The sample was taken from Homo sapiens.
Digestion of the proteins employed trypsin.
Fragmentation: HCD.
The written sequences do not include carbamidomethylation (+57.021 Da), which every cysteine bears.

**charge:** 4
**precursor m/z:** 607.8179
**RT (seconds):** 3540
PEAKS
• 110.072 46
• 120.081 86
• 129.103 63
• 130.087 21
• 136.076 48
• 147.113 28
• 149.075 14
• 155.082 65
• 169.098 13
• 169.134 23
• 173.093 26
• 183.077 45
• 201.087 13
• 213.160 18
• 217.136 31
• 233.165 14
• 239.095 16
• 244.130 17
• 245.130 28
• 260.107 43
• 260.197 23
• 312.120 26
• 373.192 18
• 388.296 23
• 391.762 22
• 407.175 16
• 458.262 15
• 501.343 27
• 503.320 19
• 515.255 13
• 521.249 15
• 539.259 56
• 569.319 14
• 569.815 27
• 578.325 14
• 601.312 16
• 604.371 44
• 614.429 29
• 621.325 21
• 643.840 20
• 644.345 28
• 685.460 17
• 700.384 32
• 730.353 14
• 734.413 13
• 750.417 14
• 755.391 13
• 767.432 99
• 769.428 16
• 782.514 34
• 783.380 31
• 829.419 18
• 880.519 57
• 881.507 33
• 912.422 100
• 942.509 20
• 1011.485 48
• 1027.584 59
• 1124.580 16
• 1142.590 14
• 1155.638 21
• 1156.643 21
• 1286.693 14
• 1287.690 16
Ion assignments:
912.422: b8-H2O
767.432: y6
120.081: imm. F
129.103: y1-H2O
1027.584: y8
880.519: y7
539.259: b5-H2O
136.076: imm. Y
1011.485: b9-H2O
183.077: b2-H2O
604.371: y5
260.107: int MQ
700.384: y11++
217.136: int PF-CO
783.380: b7-H2O
644.345: y10++ iso1
147.113: y1
245.130: int PF
569.815: y9-NH3++
173.093: a2
312.120: b3-H2O
260.197: y2
388.296: y3
1156.643: y9 iso1
1155.638: y9
130.087: y1-NH3
643.840: y10++
503.320: y4
373.192: int LMQ
213.160: int VL
244.130: int DK
407.175: int MQF
1287.690: y10 iso1
1124.580: b10-H2O
458.262: int TDKI
578.325: y9++
1286.693: y10
750.417: y6-NH3
1142.590: b10
569.319: y9-H2O++
201.087: b2
515.255: b9++
Possible sequences:
  EAEARPFEVLMQFLYTDKIK [0.99]
Modified residues: none
Molecular formula: C112H174N26O32S
Calculated monoisotopic mass: 2427.2508 Da
Precursor error: -3.4 ppm
Matched intensity: 73%
Bonds covered: 12 of 19